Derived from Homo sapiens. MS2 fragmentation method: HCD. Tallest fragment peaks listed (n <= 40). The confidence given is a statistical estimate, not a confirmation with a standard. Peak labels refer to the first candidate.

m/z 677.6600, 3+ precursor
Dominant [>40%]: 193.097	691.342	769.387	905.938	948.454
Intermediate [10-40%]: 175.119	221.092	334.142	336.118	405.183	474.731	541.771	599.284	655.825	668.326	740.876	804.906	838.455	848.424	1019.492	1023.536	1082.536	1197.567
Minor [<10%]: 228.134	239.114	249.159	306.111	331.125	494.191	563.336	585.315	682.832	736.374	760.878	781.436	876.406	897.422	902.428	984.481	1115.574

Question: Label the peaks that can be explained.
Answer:
  175.12 y1
  1082.54 y9
  541.77 y9^2+
  1197.57 y10
  599.28 y10^2+
  655.83 y11^2+
  691.34 y12^2+
  740.88 y13^2+
  769.39 y14^2+
  804.91 y15^2+
  848.42 y16^2+
  905.94 y17^2+
  221.09 b2
  336.12 b3
  494.19 b5
  682.83 y12-NH3^2+
  760.88 y14-NH3^2+
  897.42 y17-NH3^2+
  193.10 a2
  228.13 AGV internal
  331.13 DSAG internal

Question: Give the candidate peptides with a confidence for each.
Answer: GYDSAGVAIDGNNHEVKER (very high)

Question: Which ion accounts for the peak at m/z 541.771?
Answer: Assignment for m/z 541.771: y9^2+, i.e. the last 9 residues (GNNHEVKER), charge 2+.